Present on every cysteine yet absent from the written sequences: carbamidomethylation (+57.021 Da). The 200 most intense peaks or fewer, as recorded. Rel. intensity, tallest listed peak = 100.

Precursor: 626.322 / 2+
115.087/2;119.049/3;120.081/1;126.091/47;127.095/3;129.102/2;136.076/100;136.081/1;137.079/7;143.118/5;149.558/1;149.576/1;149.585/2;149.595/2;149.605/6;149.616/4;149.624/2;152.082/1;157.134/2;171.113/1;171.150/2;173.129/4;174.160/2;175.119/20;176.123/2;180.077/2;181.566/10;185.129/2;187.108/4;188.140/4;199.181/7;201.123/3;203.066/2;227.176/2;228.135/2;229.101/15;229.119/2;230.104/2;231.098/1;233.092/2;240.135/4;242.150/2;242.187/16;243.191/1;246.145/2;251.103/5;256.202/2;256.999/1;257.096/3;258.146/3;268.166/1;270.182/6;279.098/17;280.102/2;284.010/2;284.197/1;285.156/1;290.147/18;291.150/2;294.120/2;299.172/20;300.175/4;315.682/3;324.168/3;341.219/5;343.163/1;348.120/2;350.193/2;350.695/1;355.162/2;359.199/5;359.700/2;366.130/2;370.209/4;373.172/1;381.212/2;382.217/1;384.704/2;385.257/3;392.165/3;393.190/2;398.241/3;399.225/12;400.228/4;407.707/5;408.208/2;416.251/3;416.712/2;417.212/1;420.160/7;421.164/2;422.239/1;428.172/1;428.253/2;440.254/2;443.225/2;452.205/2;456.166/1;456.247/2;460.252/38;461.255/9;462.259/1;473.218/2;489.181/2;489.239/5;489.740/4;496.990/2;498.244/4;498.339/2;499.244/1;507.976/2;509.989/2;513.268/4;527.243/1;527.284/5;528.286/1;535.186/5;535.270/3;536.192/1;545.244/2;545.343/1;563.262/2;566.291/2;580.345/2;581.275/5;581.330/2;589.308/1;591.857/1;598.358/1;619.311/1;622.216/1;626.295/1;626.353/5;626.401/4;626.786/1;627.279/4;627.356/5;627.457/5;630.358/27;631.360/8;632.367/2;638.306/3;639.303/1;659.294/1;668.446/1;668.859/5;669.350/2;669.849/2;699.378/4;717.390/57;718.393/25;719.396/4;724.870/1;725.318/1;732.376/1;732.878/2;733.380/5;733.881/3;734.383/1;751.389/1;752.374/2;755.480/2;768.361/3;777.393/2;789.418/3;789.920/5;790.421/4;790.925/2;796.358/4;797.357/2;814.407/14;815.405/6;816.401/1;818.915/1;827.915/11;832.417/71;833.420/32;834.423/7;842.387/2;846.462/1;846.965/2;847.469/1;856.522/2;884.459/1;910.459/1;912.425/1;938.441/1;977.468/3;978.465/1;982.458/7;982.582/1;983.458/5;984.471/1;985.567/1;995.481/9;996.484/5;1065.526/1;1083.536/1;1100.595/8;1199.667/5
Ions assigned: y2+ +PA = 187.108; y3+ +H = 324.168; y6+ +GAW = 638.306; y7+ +I = 751.389; y9+ +AC = 982.458; b2+ +K(ac)V = 270.182; b3+ +A = 341.219; b9+ = 1065.526; b8-H2O+ = 910.459; a1+ = 143.118; a2+ = 242.187; imm K(ac)-NH3 = 126.091; imm K(ac)-NH3 13C = 127.095; a2+ 13C = 243.191; y6+ 13C = 639.303; y9+ 13C = 983.458
Sequence: K(ac)VACIGAWHPA
Confidence: 60%
Other contenders: none in contention
Precursor neutral mass: 1250.629 Da

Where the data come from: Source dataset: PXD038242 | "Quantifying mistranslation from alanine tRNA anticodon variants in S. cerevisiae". Sample source (organism): Saccharomyces cerevisiae. The study measures how much alanine is wrongly incorporated into yeast proteins when cells express one of 57 alanine tRNAs with altered anticodons. Each strain carries a single-copy plasmid with one tRNA variant under doxycycline induction, and the proteome is analysed by LC-MS/MS to detect substitutions of the codon-specified amino acid by alanine. Sample details: material: cells; medium: medium lacking leucine and uracil. The sample was digested using trypsin. Peptides were fragmented with HCD and the spectra were recorded on Orbitrap Eclipse.